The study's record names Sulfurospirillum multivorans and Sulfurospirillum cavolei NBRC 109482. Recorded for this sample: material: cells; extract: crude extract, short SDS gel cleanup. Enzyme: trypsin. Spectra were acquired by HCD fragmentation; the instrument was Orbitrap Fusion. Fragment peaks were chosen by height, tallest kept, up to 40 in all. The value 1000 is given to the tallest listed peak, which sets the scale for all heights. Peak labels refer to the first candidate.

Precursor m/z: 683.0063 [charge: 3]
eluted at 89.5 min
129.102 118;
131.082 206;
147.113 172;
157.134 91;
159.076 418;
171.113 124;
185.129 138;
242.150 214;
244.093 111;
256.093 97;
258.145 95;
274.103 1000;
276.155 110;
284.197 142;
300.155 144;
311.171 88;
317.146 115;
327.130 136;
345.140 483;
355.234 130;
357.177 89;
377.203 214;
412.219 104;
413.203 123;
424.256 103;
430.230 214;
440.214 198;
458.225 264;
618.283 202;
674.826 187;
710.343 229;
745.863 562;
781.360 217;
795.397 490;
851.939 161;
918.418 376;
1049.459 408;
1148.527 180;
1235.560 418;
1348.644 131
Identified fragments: {"y1": 147.113, "y2": 276.155, "y3": 377.203, "y5 2+": 311.171, "y6": 781.360, "y7": 918.418, "y8": 1049.459, "y9": 1148.527, "y10": 1235.560, "y10 2+": 618.283, "y11": 1348.644, "y11 2+": 674.826, "y12 2+": 710.343, "y13 2+": 745.863, "y14 2+": 795.397, "y15 2+": 851.939, "b2": 159.076, "b3": 274.103, "b4": 345.140, "b5": 458.225, "y1-H2O": 129.102, "y2-H2O": 258.145, "b3-H2O": 256.093, "b4-H2O": 327.130, "b5-H2O": 440.214, "a2": 131.082, "a4": 317.146, "a5": 430.230, "internal AL-CO": 157.134, "internal VA": 171.113, "internal AL": 185.129, "internal VAA": 242.150, "internal GDA": 244.093, "internal ALV": 284.197, "internal DAL": 300.155, "internal ALVA": 355.234, "internal GDAL": 357.177}
Proposed peptide: TGDALVAALSVMHC[Carbamidomethyl]MLTEK
Confidence: 99%
Molecular formula: C86H147N23O28S3
Theoretical neutral mass: 2045.9948 Da
Error: +1.1 ppm
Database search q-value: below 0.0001
Taxon: Sulfurospirillum multivorans